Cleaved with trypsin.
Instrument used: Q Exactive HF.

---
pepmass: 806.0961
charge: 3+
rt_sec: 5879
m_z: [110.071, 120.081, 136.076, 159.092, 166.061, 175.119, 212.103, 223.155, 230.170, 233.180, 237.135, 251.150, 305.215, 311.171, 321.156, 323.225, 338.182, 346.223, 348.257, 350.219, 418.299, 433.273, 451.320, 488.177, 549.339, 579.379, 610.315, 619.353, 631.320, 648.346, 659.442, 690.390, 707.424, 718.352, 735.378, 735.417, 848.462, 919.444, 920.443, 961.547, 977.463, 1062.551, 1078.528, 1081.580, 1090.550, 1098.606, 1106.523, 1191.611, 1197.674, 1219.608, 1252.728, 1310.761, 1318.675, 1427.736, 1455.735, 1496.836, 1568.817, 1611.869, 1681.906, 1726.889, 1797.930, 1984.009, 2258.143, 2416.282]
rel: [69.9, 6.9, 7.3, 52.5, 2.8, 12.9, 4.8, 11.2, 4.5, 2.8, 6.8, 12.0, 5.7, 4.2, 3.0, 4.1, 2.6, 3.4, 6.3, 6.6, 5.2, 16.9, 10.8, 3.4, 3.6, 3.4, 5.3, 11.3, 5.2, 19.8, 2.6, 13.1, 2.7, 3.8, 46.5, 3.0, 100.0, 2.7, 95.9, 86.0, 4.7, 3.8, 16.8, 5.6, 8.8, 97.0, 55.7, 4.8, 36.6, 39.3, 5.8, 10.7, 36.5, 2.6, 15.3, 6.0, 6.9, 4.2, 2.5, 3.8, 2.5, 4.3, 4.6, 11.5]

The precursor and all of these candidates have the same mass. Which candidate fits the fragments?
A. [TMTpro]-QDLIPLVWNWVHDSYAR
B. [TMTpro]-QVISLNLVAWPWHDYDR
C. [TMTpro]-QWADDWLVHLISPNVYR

Result: C, [TMTpro]-QWADDWLVHLISPNVYR. Matches (b and y ions) = 3 for A, 3 for B and 24 for C.

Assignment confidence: firm
Identified fragments:
848.462  y7
1098.606  y9
920.443  b5
961.547  y8
110.071  imm(H)
1106.523  b6
159.092  imm(W)
735.378  y6
1219.608  b7
1197.674  y10
1318.675  b8
648.346  y5
433.273  b1
1078.528  a6
1455.735  b9
690.390  b3
175.119  y1
251.150  int HL
2416.282  parent
619.353  b2
223.155  int HL-28
1310.761  y11
136.076  imm(Y)
1568.817  b10
237.135  int VH
350.219  int LVH
1496.836  y12
305.215  whole tag
1081.580  y9-17
631.320  y5-17
212.103  int PN
1191.611  a7
1984.009  y16
1611.869  y13
311.171  int PNV
1726.889  y14
718.352  y6-17
488.177  int WADD
321.156  y2-17
1427.736  a9
338.182  y2
1681.906  b11
1797.930  y15